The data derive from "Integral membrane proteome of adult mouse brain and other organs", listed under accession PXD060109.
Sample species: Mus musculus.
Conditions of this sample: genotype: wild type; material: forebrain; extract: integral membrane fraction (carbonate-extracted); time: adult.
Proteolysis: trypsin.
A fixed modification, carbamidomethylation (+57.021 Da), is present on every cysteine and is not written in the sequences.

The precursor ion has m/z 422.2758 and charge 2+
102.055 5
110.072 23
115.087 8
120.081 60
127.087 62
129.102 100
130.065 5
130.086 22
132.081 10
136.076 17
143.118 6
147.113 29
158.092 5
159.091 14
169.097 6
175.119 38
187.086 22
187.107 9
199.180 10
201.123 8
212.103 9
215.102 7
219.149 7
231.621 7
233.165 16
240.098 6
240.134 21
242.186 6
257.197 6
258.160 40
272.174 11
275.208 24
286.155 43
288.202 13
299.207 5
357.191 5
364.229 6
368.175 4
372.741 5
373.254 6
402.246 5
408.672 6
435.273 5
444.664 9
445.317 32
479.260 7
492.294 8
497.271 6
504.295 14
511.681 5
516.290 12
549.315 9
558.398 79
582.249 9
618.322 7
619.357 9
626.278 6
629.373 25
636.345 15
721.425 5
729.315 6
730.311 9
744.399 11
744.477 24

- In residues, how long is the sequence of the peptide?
  Residue count: 7.

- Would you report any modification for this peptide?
  Nope.

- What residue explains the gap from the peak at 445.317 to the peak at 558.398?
  A residue mass of 113.084, that of leucine or isoleucine (L/I), matches the observed gap of 113.081.

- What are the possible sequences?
  * VWIGIKK - 0.98

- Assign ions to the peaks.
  {"y1": 147.113, "y2": 275.208, "y4": 445.317, "y5": 558.398, "y6": 744.477, "y6++": 372.741, "b2": 286.155, "y1-H2O": 129.102, "y1-NH3": 130.086, "y2-H2O": 257.197, "y6-NH3++": 364.229, "a2": 258.160, "internal GIK": 299.207, "internal WIG": 357.191, "imm. W": 159.091}

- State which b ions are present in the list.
  b2.

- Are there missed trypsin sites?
  Missed sites: 1, after K6.

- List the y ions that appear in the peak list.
  y1, y2, y4, y5 and y6.